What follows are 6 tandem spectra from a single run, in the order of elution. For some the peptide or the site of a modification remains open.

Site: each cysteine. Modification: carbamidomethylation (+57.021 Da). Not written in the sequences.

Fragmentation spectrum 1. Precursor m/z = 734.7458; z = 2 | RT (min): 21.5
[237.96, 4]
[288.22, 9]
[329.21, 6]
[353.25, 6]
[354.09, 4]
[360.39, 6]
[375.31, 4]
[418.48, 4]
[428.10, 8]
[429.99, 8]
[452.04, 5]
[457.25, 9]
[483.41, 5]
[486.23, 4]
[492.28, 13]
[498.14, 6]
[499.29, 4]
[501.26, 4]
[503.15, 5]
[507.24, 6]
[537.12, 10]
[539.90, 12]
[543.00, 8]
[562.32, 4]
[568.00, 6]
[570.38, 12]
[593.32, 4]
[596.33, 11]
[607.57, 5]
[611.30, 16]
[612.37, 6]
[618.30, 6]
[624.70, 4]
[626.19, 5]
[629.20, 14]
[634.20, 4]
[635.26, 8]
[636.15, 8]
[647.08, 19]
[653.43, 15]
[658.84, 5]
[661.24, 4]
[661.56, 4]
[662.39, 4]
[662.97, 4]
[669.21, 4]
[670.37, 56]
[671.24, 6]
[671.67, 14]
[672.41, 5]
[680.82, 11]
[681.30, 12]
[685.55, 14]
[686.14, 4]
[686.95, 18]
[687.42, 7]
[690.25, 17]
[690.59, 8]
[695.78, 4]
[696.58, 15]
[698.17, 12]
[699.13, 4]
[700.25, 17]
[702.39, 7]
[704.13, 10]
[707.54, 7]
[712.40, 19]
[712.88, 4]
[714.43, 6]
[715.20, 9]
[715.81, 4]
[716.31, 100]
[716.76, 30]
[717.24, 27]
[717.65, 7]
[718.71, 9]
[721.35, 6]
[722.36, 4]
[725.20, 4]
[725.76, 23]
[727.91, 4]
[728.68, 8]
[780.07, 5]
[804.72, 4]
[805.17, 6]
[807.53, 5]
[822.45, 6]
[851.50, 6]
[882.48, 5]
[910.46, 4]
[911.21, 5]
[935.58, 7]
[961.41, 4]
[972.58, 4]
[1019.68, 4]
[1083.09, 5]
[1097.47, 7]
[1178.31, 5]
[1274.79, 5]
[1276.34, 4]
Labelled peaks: -
Best hit: no reliable match

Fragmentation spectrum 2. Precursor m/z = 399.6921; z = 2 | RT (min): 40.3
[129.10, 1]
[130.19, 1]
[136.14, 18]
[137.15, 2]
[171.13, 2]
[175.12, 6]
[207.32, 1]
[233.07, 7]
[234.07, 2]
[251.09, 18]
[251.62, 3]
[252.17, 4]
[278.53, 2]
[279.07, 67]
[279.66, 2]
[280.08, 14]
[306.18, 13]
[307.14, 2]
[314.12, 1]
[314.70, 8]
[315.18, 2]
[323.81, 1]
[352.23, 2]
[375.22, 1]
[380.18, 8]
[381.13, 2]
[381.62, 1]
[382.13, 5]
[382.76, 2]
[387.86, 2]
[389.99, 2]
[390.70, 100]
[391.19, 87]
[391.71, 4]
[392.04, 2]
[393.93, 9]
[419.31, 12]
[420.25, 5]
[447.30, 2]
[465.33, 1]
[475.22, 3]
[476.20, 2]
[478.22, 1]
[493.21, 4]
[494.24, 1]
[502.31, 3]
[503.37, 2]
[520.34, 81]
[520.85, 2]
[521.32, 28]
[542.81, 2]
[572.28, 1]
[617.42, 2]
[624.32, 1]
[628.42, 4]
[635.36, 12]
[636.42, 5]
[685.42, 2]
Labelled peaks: -
Best hit: not identified

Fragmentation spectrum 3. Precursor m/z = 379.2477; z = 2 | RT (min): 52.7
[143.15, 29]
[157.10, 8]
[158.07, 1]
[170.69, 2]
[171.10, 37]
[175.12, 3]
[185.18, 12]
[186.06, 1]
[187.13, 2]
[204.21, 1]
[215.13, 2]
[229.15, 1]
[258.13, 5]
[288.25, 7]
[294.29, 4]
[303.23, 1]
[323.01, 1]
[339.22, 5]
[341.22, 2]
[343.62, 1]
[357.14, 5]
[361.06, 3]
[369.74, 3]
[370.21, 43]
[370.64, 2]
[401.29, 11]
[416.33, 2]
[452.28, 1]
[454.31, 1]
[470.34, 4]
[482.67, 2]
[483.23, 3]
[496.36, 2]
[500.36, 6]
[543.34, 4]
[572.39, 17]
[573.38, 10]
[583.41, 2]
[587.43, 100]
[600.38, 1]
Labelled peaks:
143.15,a2
157.10,y1-H2O
171.10,b2
175.12,y1
258.13,b3
288.25,y2
294.29,y5++
339.22,b4-H2O
357.14,b4
370.21,precursor-H2O++
401.29,y3
470.34,b5
500.36,y4
583.41,b6
587.43,y5
Best hit: AVSVLLR
Assignment confidence: 90%
Mods: none | Calculated mass: 756.4858 Da | Cleavages seen: 5 of 6

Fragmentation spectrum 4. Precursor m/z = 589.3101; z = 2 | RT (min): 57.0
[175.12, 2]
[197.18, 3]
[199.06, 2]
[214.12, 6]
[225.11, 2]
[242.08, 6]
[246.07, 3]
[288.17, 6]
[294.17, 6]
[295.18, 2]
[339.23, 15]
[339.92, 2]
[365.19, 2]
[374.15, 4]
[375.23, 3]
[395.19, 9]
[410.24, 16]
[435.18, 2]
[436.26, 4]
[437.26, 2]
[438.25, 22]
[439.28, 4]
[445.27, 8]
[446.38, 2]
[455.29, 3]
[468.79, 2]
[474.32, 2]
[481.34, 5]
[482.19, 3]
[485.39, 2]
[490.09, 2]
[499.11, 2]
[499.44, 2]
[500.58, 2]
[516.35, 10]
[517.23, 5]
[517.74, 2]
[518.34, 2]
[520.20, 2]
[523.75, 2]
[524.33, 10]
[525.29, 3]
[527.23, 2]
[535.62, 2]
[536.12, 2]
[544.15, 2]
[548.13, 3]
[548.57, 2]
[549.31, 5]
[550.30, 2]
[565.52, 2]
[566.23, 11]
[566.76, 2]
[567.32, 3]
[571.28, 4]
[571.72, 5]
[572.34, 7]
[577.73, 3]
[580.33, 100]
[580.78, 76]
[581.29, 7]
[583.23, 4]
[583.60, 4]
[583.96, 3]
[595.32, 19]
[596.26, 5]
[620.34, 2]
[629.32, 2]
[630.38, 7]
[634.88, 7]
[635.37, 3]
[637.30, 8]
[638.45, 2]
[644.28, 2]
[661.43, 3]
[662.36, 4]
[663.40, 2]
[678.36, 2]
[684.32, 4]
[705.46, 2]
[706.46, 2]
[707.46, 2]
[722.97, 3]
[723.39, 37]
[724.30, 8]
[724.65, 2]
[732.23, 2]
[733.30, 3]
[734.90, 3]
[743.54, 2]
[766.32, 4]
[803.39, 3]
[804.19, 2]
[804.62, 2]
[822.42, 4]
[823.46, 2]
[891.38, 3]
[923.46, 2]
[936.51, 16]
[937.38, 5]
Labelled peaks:
214.12,a2
225.11,b2-NH3
242.08,b2
294.17,y2
339.23,b3-NH3
395.19,y3
438.25,b4-NH3
439.28,b4-NH3 M+1
455.29,b4
516.35,y9-H2O++
524.33,y4
566.23,b5-NH3
580.33,precursor-H2O++
583.23,b5
595.32,y5
596.26,y5 M+1
637.30,b6-NH3
638.45,b6-NH3 M+1
723.39,y6
724.30,y6 M+1
822.42,y7
823.46,y7 M+1
936.51,y8
937.38,y8 M+1
Best hit: QLNVQAETFK
Assignment confidence: 99%
Mods: none | Calculated mass: 1176.6139 Da | Cleavages seen: 7 of 9

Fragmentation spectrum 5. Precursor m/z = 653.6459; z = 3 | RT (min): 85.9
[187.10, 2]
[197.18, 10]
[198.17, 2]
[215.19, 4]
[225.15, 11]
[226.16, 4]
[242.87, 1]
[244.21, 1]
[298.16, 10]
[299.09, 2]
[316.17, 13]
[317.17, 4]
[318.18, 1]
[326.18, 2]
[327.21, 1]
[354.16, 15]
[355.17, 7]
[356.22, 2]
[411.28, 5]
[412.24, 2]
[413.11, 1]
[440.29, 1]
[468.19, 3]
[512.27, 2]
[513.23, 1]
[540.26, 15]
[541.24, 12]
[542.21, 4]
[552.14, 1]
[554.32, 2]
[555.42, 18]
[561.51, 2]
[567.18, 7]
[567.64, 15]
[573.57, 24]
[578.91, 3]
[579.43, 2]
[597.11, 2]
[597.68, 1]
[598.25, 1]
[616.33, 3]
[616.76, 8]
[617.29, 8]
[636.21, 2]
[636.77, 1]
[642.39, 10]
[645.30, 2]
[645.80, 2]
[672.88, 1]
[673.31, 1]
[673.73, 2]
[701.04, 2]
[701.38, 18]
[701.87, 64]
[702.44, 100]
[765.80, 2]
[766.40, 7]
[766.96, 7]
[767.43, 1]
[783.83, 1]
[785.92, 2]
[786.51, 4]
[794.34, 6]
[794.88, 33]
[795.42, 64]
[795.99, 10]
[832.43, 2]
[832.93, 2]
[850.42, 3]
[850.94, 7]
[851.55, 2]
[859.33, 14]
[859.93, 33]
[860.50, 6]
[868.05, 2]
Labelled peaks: -
Best hit: unidentified

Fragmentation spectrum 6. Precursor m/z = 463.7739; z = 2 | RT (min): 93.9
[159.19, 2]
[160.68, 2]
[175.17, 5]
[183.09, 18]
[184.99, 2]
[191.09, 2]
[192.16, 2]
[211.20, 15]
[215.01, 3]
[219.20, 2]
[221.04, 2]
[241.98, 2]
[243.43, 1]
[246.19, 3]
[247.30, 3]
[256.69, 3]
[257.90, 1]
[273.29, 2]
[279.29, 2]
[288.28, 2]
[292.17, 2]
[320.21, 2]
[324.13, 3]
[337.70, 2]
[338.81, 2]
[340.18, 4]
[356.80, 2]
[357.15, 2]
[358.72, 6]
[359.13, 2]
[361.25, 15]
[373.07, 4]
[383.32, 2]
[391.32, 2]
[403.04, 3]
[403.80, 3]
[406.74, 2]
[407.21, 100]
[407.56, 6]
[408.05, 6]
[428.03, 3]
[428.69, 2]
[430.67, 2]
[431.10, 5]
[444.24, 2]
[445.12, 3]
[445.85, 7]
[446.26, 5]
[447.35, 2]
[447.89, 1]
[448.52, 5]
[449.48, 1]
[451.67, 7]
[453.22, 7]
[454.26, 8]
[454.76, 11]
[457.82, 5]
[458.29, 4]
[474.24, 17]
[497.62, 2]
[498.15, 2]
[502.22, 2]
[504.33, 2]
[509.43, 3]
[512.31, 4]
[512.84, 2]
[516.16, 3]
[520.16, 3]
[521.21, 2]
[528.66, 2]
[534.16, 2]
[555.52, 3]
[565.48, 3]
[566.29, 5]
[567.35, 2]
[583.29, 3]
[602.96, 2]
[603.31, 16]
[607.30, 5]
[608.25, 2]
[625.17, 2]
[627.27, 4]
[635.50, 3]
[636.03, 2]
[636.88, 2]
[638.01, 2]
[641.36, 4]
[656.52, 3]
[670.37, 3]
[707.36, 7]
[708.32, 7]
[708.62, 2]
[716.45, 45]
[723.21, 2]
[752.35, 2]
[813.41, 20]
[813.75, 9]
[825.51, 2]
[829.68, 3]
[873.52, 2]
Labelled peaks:
175.17,y1
183.09,a2
211.20,b2
361.25,y2
407.21,y6++
453.22,b4
454.76,precursor-H2O++
474.24,y3
566.29,b5
567.35,b5 M+1
603.31,y4
716.45,y5
813.41,y6
Best hit: LPLELWR
Assignment confidence: 90%
Mods: none | Calculated mass: 925.5385 Da | Cleavages seen: 6 of 6

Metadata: The sample analysed here came from Prymnesium parvum. Recorded for this sample: strain: 12B1; material: lyophilized cell pellet; extract: tryptic peptides (urea/SDS lysate). The protease here was trypsin. Spectra from Orbitrap Fusion, fragmentation method CID. Expect fragment mass errors of up to 0.5 m/z.